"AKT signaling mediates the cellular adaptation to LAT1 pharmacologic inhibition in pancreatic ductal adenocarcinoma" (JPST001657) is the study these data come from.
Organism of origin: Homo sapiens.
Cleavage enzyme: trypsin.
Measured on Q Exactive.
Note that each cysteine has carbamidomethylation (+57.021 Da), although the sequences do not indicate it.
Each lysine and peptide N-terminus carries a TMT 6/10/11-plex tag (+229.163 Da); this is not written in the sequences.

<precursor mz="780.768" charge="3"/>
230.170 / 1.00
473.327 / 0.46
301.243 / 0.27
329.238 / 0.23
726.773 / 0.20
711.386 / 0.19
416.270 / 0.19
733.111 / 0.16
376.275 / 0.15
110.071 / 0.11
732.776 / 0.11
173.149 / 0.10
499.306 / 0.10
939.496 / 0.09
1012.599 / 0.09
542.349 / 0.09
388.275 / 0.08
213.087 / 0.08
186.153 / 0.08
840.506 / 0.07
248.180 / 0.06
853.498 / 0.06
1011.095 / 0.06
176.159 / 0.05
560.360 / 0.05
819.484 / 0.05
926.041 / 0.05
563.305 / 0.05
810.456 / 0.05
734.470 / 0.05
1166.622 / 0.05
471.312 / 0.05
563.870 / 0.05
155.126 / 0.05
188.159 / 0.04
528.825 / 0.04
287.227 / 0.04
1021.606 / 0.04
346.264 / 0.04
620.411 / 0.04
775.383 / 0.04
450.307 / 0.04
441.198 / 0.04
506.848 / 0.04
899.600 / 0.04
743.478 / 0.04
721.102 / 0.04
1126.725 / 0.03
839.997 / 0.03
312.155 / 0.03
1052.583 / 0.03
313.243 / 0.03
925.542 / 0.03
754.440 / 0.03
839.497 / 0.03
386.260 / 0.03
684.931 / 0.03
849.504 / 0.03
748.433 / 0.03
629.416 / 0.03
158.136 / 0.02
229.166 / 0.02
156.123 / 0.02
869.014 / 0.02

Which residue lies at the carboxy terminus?
It is lysine (K).

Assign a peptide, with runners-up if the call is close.
VSM(ox)PDVELNLKS(ph)PK, probability 0.99

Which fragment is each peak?
whole tag = 230.170; a1 = 301.243; y3-NH3²⁺ = 312.155; b1 = 329.238; y1 = 376.275; a2 = 388.275; b2 = 416.270; int PDVE = 441.198; y4-H3PO4²⁺ = 450.307; y2 = 473.327; b3-CH4SO = 499.306; y5-H3PO4²⁺ = 506.848; y3-H3PO4 = 542.349; b3 = 563.305; y6-H3PO4²⁺ = 563.870; y7-H3PO4²⁺ = 620.411; y8-H3PO4²⁺ = 684.931; b5-CH4SO = 711.386; y9-H3PO4²⁺ = 734.470; b5 = 775.383; b6-CH4SO = 810.456; y11-H3PO4²⁺ = 840.506; y4-H3PO4 = 899.600; b7-CH4SO = 939.496; b8-CH4SO = 1052.583; y6-H3PO4 = 1126.725; b9-CH4SO = 1166.622

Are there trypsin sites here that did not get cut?
Total missed: 1 (after K11).

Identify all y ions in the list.
y1 and y2.

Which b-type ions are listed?
b1, b2, b3 and b5.